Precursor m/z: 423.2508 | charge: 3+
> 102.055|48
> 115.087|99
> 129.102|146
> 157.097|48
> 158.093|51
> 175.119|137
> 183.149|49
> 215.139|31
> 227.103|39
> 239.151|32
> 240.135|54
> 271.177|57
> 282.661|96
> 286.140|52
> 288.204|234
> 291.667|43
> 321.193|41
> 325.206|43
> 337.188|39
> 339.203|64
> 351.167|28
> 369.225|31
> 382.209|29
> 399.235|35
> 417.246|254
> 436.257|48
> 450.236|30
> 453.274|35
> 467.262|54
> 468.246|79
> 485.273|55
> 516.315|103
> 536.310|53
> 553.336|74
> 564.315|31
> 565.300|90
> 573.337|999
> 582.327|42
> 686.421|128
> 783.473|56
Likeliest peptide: unidentified
Precursor neutral mass: 1266.731 Da

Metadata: The analysed material came from Borreliella burgdorferi. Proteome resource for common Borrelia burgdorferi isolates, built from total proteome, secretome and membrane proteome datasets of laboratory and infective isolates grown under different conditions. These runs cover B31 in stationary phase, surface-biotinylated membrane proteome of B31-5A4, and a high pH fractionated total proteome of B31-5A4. Recorded for this sample: run type: fraction series; strain: B31-5A4; extract: total proteome, high pH reversed-phase fractionation; fraction: fraction 3.